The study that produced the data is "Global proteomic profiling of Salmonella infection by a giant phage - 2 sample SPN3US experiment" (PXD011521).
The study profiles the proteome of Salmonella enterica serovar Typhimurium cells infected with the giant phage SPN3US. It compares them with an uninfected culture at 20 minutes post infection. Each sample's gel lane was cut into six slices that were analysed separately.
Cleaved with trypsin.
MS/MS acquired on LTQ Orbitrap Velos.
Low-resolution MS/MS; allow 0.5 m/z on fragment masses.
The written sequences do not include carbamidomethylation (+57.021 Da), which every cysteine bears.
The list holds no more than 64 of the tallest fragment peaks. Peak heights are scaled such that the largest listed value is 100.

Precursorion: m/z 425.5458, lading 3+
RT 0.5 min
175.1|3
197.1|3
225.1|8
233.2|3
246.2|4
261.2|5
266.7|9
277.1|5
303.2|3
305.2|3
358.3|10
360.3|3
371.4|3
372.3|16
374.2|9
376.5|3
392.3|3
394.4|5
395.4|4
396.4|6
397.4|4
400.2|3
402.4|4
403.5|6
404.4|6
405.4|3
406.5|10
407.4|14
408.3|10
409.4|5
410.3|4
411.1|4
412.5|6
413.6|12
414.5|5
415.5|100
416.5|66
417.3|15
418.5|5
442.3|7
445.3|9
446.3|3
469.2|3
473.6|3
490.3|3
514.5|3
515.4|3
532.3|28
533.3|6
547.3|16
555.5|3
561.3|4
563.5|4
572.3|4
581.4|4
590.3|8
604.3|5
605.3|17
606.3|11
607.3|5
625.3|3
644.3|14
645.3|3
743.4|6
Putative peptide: TGAVAEDVSAQAR
How sure: highly likely, 90%
Modified residues: none
Molecular formula: C51H87N17O21
Calculated mass: 1273.6262 Da
Precursor mass error: -8.4 ppm
Backbone bonds with an ion: 7 of 12
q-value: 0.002
Neutral mass: 1273.616 Da
Order taken from the database: T1-A5, E6-D7
Peak identities: [(175.1, "y1+"), (246.2, "y2+"), (266.7, "y5++"), (372.3, "b8++"), (374.2, "y3+"), (400.2, "b5+"), (415.5, "b9++"), (445.3, "y4+"), (446.3, "y4+ isotope"), (532.3, "y5+"), (533.3, "y5+ isotope"), (644.3, "b7+"), (645.3, "b7+ isotope"), (743.4, "b8+")]